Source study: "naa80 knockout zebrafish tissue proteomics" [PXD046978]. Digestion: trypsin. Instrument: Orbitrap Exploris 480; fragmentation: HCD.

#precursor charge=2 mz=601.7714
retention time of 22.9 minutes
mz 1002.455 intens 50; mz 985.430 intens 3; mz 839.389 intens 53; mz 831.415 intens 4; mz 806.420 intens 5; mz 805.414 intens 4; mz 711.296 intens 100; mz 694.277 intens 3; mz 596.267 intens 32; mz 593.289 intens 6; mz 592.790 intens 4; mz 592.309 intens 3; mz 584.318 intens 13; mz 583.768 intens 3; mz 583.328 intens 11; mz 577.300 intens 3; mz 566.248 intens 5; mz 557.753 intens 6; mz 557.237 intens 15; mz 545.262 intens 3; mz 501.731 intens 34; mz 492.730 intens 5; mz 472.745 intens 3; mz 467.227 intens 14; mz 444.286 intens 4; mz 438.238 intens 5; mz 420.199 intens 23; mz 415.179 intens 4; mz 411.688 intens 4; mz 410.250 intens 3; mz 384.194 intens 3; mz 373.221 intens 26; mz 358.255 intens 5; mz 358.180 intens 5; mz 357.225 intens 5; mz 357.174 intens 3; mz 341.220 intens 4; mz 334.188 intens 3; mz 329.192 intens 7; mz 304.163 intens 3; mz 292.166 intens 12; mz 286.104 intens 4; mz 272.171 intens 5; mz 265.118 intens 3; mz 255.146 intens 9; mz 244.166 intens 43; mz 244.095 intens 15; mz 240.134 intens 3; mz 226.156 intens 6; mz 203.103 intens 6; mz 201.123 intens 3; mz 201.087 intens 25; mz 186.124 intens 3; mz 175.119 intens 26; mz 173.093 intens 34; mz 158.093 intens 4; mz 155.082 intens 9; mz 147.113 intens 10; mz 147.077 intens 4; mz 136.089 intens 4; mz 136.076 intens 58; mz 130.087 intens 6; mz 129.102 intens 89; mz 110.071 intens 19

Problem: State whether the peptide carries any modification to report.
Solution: Modifications to report: none.

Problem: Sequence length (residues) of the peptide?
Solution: Residue count: 9.

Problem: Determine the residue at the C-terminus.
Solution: Arginine (R)

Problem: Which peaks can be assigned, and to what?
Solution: 175.119 is y1 | 304.163 is y2 | 467.227 is y3 | 596.267 is y4 | 711.296 is y5 | 839.389 is y6 | 420.199 is y6^2+ | 1002.455 is y7 | 501.731 is y7^2+ | 566.248 is y8^2+ | 201.087 is b2 | 158.093 is y1-17 | 411.688 is y6-17^2+ | 985.430 is y7-17 | 492.730 is y7-18^2+ | 173.093 is a2 | 292.166 is internal YK | 136.076 is Imm-Y

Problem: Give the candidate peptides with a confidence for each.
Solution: AEYKDEYER
Certainty: 99%

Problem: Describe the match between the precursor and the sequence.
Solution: The computed m/z is 601.7698; the error is therefore +2.6 ppm.